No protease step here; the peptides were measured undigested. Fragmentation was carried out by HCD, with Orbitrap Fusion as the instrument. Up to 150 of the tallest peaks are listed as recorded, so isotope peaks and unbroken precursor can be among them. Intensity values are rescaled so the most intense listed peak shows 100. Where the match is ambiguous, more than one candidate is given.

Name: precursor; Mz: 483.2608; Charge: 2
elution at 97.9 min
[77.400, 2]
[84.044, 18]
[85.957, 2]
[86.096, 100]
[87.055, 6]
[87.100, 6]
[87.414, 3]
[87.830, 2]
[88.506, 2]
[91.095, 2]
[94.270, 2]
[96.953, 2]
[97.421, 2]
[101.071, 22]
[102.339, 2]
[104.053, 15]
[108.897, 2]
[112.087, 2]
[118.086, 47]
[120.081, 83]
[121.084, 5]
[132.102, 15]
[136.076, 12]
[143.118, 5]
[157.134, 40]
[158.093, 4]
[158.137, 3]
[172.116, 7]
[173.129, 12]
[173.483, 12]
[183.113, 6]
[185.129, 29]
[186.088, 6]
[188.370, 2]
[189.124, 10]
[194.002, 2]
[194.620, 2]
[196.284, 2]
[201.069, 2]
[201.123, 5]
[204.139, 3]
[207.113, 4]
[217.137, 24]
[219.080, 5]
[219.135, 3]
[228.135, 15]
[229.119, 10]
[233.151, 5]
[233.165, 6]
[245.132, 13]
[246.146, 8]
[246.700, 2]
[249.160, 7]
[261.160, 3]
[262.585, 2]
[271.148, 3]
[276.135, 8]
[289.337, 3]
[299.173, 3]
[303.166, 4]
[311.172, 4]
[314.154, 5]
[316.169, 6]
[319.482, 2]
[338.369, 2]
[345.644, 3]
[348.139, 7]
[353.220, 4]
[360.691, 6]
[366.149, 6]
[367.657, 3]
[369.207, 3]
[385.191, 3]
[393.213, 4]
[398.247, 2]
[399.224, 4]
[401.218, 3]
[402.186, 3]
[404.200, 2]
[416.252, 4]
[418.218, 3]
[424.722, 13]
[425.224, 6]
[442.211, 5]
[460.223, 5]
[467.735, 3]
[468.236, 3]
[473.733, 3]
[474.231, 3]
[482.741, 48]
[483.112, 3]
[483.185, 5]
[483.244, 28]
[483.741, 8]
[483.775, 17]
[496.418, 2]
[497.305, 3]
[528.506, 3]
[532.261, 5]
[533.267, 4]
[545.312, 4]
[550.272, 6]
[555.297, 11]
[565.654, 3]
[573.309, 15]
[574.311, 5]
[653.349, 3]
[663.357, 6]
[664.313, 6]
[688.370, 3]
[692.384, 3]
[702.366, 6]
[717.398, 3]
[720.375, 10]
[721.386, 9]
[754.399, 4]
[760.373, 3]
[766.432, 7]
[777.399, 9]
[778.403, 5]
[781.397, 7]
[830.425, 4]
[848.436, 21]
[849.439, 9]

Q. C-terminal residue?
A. Valine (V).

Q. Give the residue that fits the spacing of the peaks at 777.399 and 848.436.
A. A gap of 71.037 fits alanine (A), residue mass 71.037.

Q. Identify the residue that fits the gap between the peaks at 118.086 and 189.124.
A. That is a gap of 71.038, so it matches alanine (A) (residue mass 71.037).

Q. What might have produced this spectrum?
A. AIMSFINAV, almost certain, 99%

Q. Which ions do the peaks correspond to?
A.
y(1) 118.09
y(2) 189.12
y(3) 303.17
y(4) 416.25
y(7) 781.40
b(2) 185.13
b(3) 316.17
b(5) 550.27
b(6) 663.36
b(7) 777.40
b(8) 848.44
y(4)-NH3 399.22
b(4)-H2O 385.19
b(5)-H2O 532.26
b(7)-NH3 760.37
b(8)-H2O 830.43
a(2) 157.13
internal-NA-CO 158.09
internal-NA 186.09
internal-MS-H2O 201.07
internal-IM-CO 217.14
internal-MS 219.08
internal-IN 228.14
internal-FI-CO 233.17
internal-IM 245.13
internal-FI 261.16
internal-INA 299.17
internal-MSF-H2O 348.14
internal-MSF 366.15
immonium L/I 86.10
immonium N 87.06
immonium M 104.05
immonium F 120.08
immonium L/I M+1 87.10
immonium F M+1 121.08
a(2) M+1 158.14
b(5)-H2O M+1 533.27
b(7) M+1 778.40
b(8) M+1 849.44

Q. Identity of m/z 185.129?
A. The peak at m/z 185.129 is b(2): the first 2 residues (AI), charge 1+.

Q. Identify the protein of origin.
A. Disheveled-associated activator of morphogenesis 1 (DAAM1, Q9Y4D1), residues 280 to 288; number of other genes with the same peptide: 1.